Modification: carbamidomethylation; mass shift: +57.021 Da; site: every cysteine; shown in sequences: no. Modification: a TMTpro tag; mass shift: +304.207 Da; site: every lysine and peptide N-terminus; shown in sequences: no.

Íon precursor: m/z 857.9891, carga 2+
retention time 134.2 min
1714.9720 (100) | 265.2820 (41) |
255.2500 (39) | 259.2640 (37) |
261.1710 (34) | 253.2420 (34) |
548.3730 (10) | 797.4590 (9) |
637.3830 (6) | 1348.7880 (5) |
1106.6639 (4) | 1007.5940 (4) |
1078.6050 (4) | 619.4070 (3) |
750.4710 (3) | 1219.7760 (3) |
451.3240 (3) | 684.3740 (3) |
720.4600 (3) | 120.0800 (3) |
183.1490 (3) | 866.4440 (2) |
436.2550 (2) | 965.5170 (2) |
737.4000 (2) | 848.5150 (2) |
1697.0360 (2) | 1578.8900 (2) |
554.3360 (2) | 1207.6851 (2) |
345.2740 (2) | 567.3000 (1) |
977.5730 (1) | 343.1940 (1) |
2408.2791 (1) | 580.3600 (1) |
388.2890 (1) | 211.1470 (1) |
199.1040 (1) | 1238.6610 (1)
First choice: MMGLEVLGEK [fairly confident, 90%]
Error: -1.0 ppm | Bond coverage: 8 of 9 | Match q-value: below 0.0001 | Measured neutral mass: 1713.964 Da | Residues the ladder does not order: G3-L4
Assigned peaks: 436.2550 [b1], 451.3240 [y1], 567.3000 [b2], 580.3600 [y2], 637.3830 [y3], 737.4000 [b4], 750.4710 [y4], 866.4440 [b5], 965.5170 [b6], 1078.6050 [b7], 1714.9720 [parent]

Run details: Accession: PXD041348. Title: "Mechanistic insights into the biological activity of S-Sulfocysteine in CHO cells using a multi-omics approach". Material from Cricetulus griseus was analysed. The sample: run type: fraction series; strain: CHO-K1 GS; material: cells; extract: tryptic peptides, high pH reversed-phase fraction; fraction: fraction 3. The sample was digested using trypsin. Run on timsTOF Pro.